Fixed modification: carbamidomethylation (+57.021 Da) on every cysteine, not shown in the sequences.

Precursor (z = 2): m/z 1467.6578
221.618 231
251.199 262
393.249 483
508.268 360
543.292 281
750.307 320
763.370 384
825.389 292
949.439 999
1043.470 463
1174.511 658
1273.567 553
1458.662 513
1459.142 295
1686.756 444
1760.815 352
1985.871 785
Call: SKGGNVGYGEPSDQADVVMSMTTDDFVK [0.90]
Molecular formula: C123H192N32O47S2
Mass error: -1.7 ppm
Explained intensity: 89%
Bond coverage: 10 of 27
Protein match: Hydroxysteroid dehydrogenase-like protein 2 (HSDL2, Q6YN16)
Position in protein: 351-378
Protein's organism: Homo sapiens
Measured neutral mass: 2933.301 Da
Order not fixed by the main ion series: S1-V6, G7-Y8, G9-E10, P11-D13, Q14-V17, S20-M21, T22-D24, F26-K28
What each peak is: 393.25 -> y3, 508.27 -> y4, 543.29 -> b6, 763.37 -> b8, 825.39 -> y7, 949.44 -> b10, 1043.47 -> y9, 1174.51 -> y10, 1273.57 -> y11, 1458.66 -> prec-H2O++, 1459.14 -> prec-NH3++, 1686.76 -> y15, 1760.82 -> b18, 1985.87 -> y18

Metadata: Biological source: Homo sapiens. Recorded for this sample: material: retinal pigment epithelium, organelle-enriched fraction; clinical group: early AMD (Minnesota Grading System stage 2). The digesting enzyme was trypsin. Acquired on Orbitrap Fusion Lumos.